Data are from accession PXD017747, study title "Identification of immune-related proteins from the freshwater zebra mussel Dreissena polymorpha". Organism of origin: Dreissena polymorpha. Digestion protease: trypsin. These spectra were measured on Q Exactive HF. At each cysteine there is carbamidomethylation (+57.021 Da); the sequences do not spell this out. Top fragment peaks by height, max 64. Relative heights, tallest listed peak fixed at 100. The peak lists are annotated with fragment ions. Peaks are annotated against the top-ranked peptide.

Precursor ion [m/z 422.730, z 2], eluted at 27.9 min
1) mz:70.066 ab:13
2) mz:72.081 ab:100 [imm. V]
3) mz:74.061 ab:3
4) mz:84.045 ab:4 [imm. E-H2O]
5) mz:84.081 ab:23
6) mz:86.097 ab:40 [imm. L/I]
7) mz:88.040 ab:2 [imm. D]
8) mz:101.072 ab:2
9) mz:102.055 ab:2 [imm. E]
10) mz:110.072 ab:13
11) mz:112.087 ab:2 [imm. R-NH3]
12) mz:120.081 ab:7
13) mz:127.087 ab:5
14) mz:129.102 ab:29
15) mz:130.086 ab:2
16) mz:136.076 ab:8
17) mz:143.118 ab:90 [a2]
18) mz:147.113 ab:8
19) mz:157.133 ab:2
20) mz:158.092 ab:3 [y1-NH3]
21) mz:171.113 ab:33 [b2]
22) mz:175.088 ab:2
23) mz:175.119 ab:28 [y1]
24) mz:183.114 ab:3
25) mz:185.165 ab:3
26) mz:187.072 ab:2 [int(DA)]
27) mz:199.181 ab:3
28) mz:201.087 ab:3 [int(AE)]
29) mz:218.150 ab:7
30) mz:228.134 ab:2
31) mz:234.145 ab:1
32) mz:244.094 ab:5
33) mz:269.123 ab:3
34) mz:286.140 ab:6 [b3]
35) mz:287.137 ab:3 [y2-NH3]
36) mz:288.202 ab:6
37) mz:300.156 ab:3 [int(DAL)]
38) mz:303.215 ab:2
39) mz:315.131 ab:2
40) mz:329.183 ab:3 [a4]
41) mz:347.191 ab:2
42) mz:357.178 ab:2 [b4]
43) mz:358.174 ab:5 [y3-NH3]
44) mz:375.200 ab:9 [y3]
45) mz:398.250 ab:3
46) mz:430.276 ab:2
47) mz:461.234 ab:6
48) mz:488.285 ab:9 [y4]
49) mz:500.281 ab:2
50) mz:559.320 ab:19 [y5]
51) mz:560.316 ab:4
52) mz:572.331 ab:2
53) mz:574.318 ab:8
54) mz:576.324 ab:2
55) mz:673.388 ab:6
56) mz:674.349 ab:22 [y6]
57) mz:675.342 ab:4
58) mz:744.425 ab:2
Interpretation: AVDALAER
How sure: 98%
Mods: none
Elemental formula: C35H61N11O13
Calculated mass: 843.4450 Da
Intensity explained: 67%
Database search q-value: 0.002
Taxon: Dreissena polymorpha
Observed mass: 843.445 Da
Order not shown by the fragments: A1-V2, A6-E7